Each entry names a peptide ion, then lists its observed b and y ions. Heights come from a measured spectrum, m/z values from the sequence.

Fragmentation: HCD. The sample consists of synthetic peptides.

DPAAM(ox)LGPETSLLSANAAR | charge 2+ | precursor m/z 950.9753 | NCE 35
```text
[1399.754, 180] "y14"
[1286.670, 859] "y13"
[1229.648, 609] "y12"
[1132.596, 40] "y11"
[1003.553, 240] "y10"
[902.505, 220] "y9"
[898.398, 10] "b9"
[893.462, 20] "y18^2+"
[815.473, 120] "y8"
[702.389, 230] "y7"
[700.381, 10] "y14^2+"
[672.302, 170] "b7"
[615.281, 300] "b6"
[589.305, 360] "y6"
[502.273, 130] "y5"
[502.197, 809] "b5"
[431.236, 110] "y4"
[355.161, 869] "b4"
[317.193, 80] "y3"
[284.124, 999] "b3"
[246.156, 80] "y2"
[213.087, 330] "b2"
[175.119, 230] "y1"
```

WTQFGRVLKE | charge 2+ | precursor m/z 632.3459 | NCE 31
```text
[1116.631, 82] "b9"
[1077.605, 489] "y9"
[988.536, 560] "b8"
[976.557, 999] "y8"
[875.452, 163] "b7"
[848.499, 907] "y7"
[776.384, 92] "b6"
[701.430, 846] "y6"
[644.409, 51] "y5"
[563.261, 41] "b4"
[558.819, 173] "b9^2+"
[539.306, 500] "y9^2+"
[494.772, 61] "b8^2+"
[488.782, 336] "y8^2+"
[488.308, 41] "y4"
[438.230, 41] "b7^2+"
[424.753, 51] "y7^2+"
[416.193, 153] "b3"
[389.239, 92] "y3"
[288.134, 520] "b2"
[276.155, 836] "y2"
[148.060, 357] "y1"
```

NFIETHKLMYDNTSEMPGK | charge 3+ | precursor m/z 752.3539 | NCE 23
```text
[997.471, 999] "y17^2+"
[978.420, 666] "y9"
[977.937, 333] "b16^2+"
[940.930, 999] "y16^2+"
[375.203, 333] "b3"
[301.187, 666] "y3"
[262.119, 666] "b2"
```

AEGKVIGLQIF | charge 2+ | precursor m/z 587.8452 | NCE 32
```text
[1009.604, 70] "b10"
[974.603, 70] "y9"
[896.520, 999] "b9"
[768.461, 639] "b8"
[655.377, 360] "b7"
[598.356, 370] "b6"
[485.272, 260] "b5"
[448.764, 120] "b9^2+"
[407.229, 30] "y3"
[386.203, 110] "b4"
[384.734, 70] "b8^2+"
[328.192, 20] "b7^2+"
[279.170, 440] "y2"
[201.087, 290] "b2"
[166.086, 719] "y1"
```

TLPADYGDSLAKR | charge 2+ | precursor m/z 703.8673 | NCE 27
```text
[1192.596, 120] "y11"
[1095.543, 20] "y10"
[1024.506, 30] "y9"
[909.479, 40] "y8"
[746.416, 30] "y7"
[653.344, 20] "y12^2+"
[596.801, 999] "y11^2+"
[574.367, 20] "y5"
[512.757, 10] "y9^2+"
[215.139, 40] "b2"
[175.119, 10] "y1"
```

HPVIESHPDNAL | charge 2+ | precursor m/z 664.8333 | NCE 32
```text
[1191.600, 669] "y11"
[1094.548, 410] "y10"
[995.479, 539] "y9"
[882.395, 180] "y8"
[800.405, 430] "b7"
[753.353, 180] "y7"
[666.321, 140] "y6"
[663.346, 450] "b6"
[599.286, 430] "b11^2+"
[596.304, 290] "y11^2+"
[576.314, 120] "b5"
[563.767, 350] "b10^2+"
[529.262, 939] "y5"
[506.746, 190] "b9^2+"
[498.243, 150] "y9^2+"
[447.271, 80] "b4"
[400.706, 110] "b7^2+"
[334.187, 100] "b3"
[317.182, 80] "y3"
[235.119, 999] "b2"
[203.139, 60] "y2"
[132.102, 70] "y1"
```

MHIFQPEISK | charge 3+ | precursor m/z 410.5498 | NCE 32
```text
[657.318, 70] "b5"
[573.324, 460] "y5"
[529.259, 230] "b4"
[476.271, 170] "y4"
[382.191, 999] "b3"
[347.229, 340] "y3"
[329.163, 20] "b5^2+"
[287.166, 280] "y5^2+"
[269.107, 939] "b2"
[234.145, 480] "y2"
[147.113, 240] "y1"
```

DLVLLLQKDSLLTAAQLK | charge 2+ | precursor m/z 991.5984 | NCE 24
```text
[1723.000, 120] "b16"
[1594.941, 130] "b15"
[1541.926, 130] "y14"
[1523.904, 70] "b14"
[1452.867, 90] "b13"
[1428.842, 460] "y13"
[1351.820, 180] "b12"
[1315.758, 589] "y12"
[1238.735, 140] "b11"
[1187.699, 539] "y11"
[1125.651, 70] "b10"
[1059.604, 679] "y10"
[1038.619, 250] "b9"
[944.578, 340] "y9"
[934.085, 190] "y17^2+"
[923.592, 50] "b8"
[918.546, 200] "b17^2+"
[862.004, 100] "b16^2+"
[857.545, 70] "y8"
[828.009, 420] "y15^2+"
[797.974, 150] "b15^2+"
[795.497, 160] "b7"
[771.467, 340] "y14^2+"
[744.461, 210] "y7"
[726.937, 120] "b13^2+"
[714.925, 120] "y13^2+"
[667.439, 490] "b6"
[658.383, 50] "y12^2+"
[631.377, 450] "y6"
[619.871, 40] "b11^2+"
[554.355, 999] "b5"
[530.330, 210] "y5"
[459.293, 280] "y4"
[441.271, 599] "b4"
[388.255, 210] "y3"
[328.187, 519] "b3"
[260.197, 220] "y2"
[229.118, 210] "b2"
[147.113, 80] "y1"
```

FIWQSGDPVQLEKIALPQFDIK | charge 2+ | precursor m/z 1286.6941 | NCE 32
```text
[1998.091, 30] "y18"
[1911.059, 10] "y17"
[1825.985, 80] "b16"
[1739.010, 120] "y15"
[1712.901, 40] "b15"
[1641.864, 40] "b14"
[1542.889, 30] "y13"
[1414.830, 60] "y12"
[1400.684, 20] "b12"
[1301.746, 50] "y11"
[1271.642, 20] "b11"
[1172.704, 70] "y10"
[1158.558, 30] "b10"
[1157.099, 120] "b20^2+"
[1156.618, 70] "y20^2+"
[1063.578, 20] "y19^2+"
[1044.609, 80] "y9"
[1030.499, 50] "b9"
[999.549, 30] "y18^2+"
[956.033, 20] "y17^2+"
[931.525, 190] "y8"
[927.522, 10] "y16^2+"
[913.496, 10] "b16^2+"
[870.009, 130] "y15^2+"
[860.488, 170] "y7"
[834.378, 110] "b7"
[747.404, 999] "y6"
[719.351, 10] "b6"
[662.330, 50] "b5"
[650.351, 30] "y5"
[522.292, 110] "y4"
[447.239, 70] "b3"
[375.224, 80] "y3"
[261.160, 90] "b2"
[260.197, 160] "y2"
[147.113, 50] "y1"
```

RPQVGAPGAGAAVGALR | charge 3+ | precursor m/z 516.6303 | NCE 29
```text
[1033.554, 130] "b12"
[962.517, 110] "b11"
[939.537, 40] "y11"
[891.480, 370] "b10"
[842.484, 130] "y10"
[834.458, 160] "b9"
[785.463, 50] "y9"
[763.421, 350] "b8"
[714.426, 360] "y8"
[687.386, 30] "b16^2+"
[657.404, 140] "y7"
[630.844, 20] "b15^2+"
[609.347, 649] "b6"
[595.325, 20] "b14^2+"
[586.367, 649] "y6"
[566.815, 40] "b13^2+"
[538.310, 40] "b5"
[517.281, 619] "b12^2+"
[515.330, 699] "y5"
[481.762, 480] "b11^2+"
[470.272, 340] "y11^2+"
[446.243, 719] "b10^2+"
[417.733, 260] "b9^2+"
[416.262, 999] "y4"
[382.220, 200] "b3"
[359.240, 70] "y3"
[353.703, 60] "b7^2+"
[305.177, 60] "b6^2+"
[293.687, 40] "y6^2+"
[288.203, 30] "y2"
[269.658, 20] "b5^2+"
[258.169, 50] "y5^2+"
[175.119, 100] "y1"
```

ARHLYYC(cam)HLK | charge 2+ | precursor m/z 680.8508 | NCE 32
```text
[1214.589, 70] "b9"
[1133.556, 160] "y8"
[1101.505, 390] "b8"
[996.497, 100] "y7"
[964.446, 709] "b7"
[883.413, 100] "y6"
[804.415, 260] "b6"
[720.350, 120] "y5"
[641.352, 210] "b5"
[607.798, 390] "b9^2+"
[567.282, 80] "y8^2+"
[557.286, 120] "y4"
[551.256, 999] "b8^2+"
[482.727, 240] "b7^2+"
[478.288, 130] "b4"
[397.256, 200] "y3"
[365.204, 80] "b3"
[260.197, 270] "y2"
[228.146, 130] "b2"
[147.113, 190] "y1"
```

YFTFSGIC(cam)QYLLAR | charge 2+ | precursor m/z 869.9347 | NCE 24
```text
[1564.750, 10] "b13"
[1493.713, 30] "b12"
[1428.730, 330] "y12"
[1380.629, 40] "b11"
[1327.683, 350] "y11"
[1267.545, 40] "b10"
[1180.614, 879] "y10"
[1104.482, 30] "b9"
[1093.582, 829] "y9"
[1036.561, 200] "y8"
[976.423, 20] "b8"
[923.477, 999] "y7"
[816.393, 130] "b7"
[788.403, 170] "y13^2+"
[763.446, 200] "y6"
[714.869, 490] "y12^2+"
[703.309, 80] "b6"
[664.345, 210] "y11^2+"
[646.287, 110] "b5"
[635.388, 200] "y5"
[590.811, 150] "y10^2+"
[559.255, 60] "b4"
[472.324, 210] "y4"
[462.242, 20] "y7^2+"
[412.187, 549] "b3"
[359.240, 410] "y3"
[311.139, 579] "b2"
[246.156, 360] "y2"
[175.119, 170] "y1"
```

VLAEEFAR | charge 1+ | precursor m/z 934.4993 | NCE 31
```text
[689.350, 200] "b6"
[651.310, 140] "y5"
[542.282, 340] "b5"
[522.267, 809] "y4"
[413.239, 310] "b4"
[393.224, 759] "y3"
[284.197, 290] "b3"
[246.156, 240] "y2"
[213.160, 300] "b2"
[175.119, 999] "y1"
```